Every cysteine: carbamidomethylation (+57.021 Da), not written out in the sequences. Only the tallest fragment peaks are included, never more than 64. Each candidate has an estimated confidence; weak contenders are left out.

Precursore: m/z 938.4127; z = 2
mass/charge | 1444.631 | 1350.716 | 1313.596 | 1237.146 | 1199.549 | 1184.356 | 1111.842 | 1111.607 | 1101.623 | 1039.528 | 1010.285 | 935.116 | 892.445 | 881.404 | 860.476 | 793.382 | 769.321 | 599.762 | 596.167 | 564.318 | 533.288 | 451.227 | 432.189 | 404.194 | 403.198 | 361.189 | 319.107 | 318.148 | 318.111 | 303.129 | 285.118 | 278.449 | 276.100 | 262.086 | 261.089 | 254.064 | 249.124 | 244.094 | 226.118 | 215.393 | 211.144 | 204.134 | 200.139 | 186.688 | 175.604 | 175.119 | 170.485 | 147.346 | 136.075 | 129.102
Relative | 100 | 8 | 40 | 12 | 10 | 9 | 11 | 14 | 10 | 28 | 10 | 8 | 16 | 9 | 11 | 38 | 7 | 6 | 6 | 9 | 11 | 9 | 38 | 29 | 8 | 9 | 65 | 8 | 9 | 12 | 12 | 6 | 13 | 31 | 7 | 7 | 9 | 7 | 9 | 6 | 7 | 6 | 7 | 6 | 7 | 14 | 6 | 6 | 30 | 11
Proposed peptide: [Carbamyl]-AM[Oxidation]GIMNCFVNDIFER (0.90)
Theoretical neutral mass: 1874.8114 Da
Mass error: -0.3 ppm
Matched intensity: 59%
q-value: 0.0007
Measured neutral mass: 1874.811 Da
Order not shown by the fragments: N10-D11, F13-E14
Peak assignments: [(175.119, "y1"), (262.086, "b2"), (318.148, "internal M[Oxidation]GI"), (319.107, "b3"), (361.189, "internal FVN"), (404.194, "a4"), (432.189, "b4"), (451.227, "y3"), (564.318, "y4"), (793.382, "y6"), (881.404, "y14++"), (892.445, "y7"), (1039.528, "y8"), (1199.549, "y9"), (1313.596, "y10"), (1444.631, "y11")]

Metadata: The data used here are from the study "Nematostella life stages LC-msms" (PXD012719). Sample species: Nematostella vectensis. Protein digestion was performed with trypsin. Mass spectrometer used: Q Exactive. The peak lists were processed by MaxQuant, which moves fragments of known charge to their 1+ m/z.